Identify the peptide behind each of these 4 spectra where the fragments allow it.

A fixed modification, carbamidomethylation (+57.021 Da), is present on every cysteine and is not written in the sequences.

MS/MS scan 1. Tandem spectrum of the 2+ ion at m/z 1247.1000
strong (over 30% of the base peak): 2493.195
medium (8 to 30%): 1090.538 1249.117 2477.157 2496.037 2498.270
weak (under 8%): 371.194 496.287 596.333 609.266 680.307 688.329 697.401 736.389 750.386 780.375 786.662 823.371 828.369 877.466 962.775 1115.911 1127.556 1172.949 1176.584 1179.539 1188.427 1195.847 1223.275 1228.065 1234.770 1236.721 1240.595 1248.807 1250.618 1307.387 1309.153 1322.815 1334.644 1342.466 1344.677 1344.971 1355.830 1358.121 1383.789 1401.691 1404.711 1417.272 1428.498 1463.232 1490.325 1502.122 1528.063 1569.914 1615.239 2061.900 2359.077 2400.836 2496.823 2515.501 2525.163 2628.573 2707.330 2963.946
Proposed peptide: FTSCIAFFNILNELNDYAGQR (60%)
Observed mass: 2492.185 Da
Peak identities: b5 (609.266), b6 (680.307), y7 (823.371), y10 (1179.539), precursor (2493.195)

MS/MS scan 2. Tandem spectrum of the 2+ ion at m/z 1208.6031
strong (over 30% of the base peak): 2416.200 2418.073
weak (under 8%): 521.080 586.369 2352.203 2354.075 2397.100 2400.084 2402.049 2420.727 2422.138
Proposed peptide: DIHNIYGLYVHM(ox)ATADGLIQR (60%)
Observed mass: 2415.192 Da
Peak identities: y5 (586.369), precursor (2416.200)

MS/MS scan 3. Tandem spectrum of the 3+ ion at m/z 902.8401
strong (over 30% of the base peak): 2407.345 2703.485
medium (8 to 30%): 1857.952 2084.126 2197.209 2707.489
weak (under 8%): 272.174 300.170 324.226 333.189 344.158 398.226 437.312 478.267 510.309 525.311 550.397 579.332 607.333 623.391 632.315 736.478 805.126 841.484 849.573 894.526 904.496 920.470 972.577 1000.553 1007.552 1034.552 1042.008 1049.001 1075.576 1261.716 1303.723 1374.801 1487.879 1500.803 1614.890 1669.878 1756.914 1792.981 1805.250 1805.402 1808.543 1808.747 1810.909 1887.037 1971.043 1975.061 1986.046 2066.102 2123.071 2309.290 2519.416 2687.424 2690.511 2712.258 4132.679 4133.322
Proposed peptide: WLPIILLTSDGTIHLLPGDELYVK (90%)
Intensity explained: 60%; Source protein: Acyl-coenzyme A diphosphatase NUDT19 (Nudt19, P11930); Observed mass: 2705.498 Da
Peak identities: a2 (272.174), b2 (300.170), internal LPI (324.226), internal LPII (437.312), b4 (510.309), internal PIILL (550.397), b5 (623.391), b6 (736.478), y8 (920.470), y15 (1669.878), y16 (1756.914), y17 (1857.952), y18 (1971.043), y19-H2O (2066.102), y19 (2084.126), y20 (2197.209), y22 (2407.345)

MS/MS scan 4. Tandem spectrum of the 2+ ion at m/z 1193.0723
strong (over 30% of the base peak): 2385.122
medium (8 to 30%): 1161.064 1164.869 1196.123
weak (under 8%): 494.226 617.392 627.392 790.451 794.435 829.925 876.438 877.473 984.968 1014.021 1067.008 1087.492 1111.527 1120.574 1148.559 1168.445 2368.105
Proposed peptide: GPVYLLFSVNGSGHFCGVAEM(ox)K (60%)
Observed mass: 2384.130 Da
Peak identities: y4 (494.226), b7 (790.451), b8 (877.473), y18 2+ (984.968), y10-CH4SO (1087.492), b21-NH3 2+ (1111.527), precursor (2385.122)

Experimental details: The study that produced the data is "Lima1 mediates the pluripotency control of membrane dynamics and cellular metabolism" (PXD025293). The analysed material came from Mus musculus. The digest was prepared with trypsin. MS instrument: timsTOF Pro. Peaks come from MaxQuant's processed lists, in which most multiply charged fragments are given as 1+.